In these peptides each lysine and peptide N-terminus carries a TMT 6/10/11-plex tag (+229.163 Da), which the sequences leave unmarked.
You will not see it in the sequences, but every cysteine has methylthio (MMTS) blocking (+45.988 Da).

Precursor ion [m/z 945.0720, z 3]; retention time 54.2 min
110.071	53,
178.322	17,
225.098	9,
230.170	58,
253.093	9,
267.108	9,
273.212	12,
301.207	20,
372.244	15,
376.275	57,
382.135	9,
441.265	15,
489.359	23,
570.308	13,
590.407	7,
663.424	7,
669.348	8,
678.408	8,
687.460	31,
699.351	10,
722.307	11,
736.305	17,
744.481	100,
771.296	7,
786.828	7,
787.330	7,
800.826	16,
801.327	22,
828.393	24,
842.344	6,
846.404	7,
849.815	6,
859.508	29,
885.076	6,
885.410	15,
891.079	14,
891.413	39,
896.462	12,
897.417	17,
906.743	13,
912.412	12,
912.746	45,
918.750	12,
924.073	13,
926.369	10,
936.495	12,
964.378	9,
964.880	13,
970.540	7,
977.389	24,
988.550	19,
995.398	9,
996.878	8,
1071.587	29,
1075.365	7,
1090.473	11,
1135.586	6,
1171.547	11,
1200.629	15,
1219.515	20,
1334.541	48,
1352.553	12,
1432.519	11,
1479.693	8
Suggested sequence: AAS[Phospho]EEECLEDHEM[Oxidation]EDGPTLK
Est. probability: 0.99
Mods: phosphorylation on S3 and oxidation on M13; Monoisotopic mass: 2832.1947 Da; Precursor mass error: -0.2 ppm; Explained intensity: 69%; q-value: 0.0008; Protein: Isoform 3 of Titin (Ttn, A2ASS6-3); Location: 4670-4689; Protein's organism: Mus musculus; Order taken from the database: S3-E6, L8-D10, H11-E12
Assigned peaks: {"744.481": "y5", "230.170": "tag ion", "376.275": "y1", "110.071": "immonium H", "1334.541": "b10-H3PO4", "687.460": "y4", "1071.587": "y8-CH4SO", "859.508": "y6", "828.393": "b6-H3PO4", "977.389": "b7-H3PO4", "489.359": "y2", "801.327": "b12-H3PO4++ iso1", "1219.515": "b9-H3PO4", "301.207": "b1", "988.550": "y7", "736.305": "b11-H3PO4++", "800.826": "b12-H3PO4++", "441.265": "b3-H3PO4", "372.244": "b2", "1200.629": "y9-CH4SO", "570.308": "b4-H3PO4", "912.412": "parent-H3PO4+++", "273.212": "a1", "1090.473": "b8-H3PO4", "1432.519": "b10", "699.351": "b5-H3PO4", "926.369": "b6", "225.098": "internal DH-CO", "382.135": "internal EDH", "253.093": "internal DH", "267.108": "internal HE", "590.407": "y3", "970.540": "y7-H2O", "1075.365": "b7", "849.815": "b12++", "1135.586": "y8"}

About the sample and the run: Source species: Mus musculus. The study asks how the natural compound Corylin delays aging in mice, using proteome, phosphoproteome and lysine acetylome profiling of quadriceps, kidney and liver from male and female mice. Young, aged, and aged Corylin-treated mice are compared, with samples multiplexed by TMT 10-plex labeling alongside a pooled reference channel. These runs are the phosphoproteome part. The sample: strain: C57BL/6J; material: quadriceps muscle; extract: TiO2 phosphopeptide enrichment (acetyl-lysine flow-through); sex: female; mixed groups: young, aged, aged + Corylin, pooled reference. The proteins were cleaved with trypsin. Mass spectrometer: Orbitrap Fusion Lumos.